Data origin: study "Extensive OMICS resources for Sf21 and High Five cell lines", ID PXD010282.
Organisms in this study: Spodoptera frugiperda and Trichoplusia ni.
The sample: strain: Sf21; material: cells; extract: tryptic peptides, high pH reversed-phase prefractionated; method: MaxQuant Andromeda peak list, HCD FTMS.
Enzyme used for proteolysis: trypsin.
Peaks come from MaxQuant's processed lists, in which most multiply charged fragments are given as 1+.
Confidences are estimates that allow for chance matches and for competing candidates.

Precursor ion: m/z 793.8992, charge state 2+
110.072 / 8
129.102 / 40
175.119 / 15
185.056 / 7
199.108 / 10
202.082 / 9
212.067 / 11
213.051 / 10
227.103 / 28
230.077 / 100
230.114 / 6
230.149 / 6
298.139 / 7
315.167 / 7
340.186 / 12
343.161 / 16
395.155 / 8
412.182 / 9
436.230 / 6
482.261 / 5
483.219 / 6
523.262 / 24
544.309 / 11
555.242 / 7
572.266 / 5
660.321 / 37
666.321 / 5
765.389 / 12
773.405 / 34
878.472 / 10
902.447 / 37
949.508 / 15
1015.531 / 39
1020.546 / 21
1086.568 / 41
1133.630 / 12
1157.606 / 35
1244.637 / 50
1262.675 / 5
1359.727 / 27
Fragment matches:
y1 +R: 175.12
y3 +FN: 436.23
y4 +S: 523.26
y5 +H: 660.32
y6 +I: 773.41
y7 +E: 902.45
y8 +L: 1015.53
y9 +A: 1086.57
y10 +A: 1157.61
y11 +S: 1244.64
b2 +DN: 230.08
b3 +L: 343.16
b6 +SAA: 572.27
b2-H2O: 212.07
b2-NH3: 213.05
b4-H2O: 412.18
b5-H2O: 483.22
b6-NH3: 555.24
a2: 202.08
a3: 315.17
int SAA: 230.11
immonium H: 110.07
Ranked matches:
1) DNLSAALEIHSFNR	0.99
Chemical formula: C68H107N21O23
Theoretical neutral mass: 1585.7849 Da
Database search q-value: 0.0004
Measured neutral mass: 1585.784 Da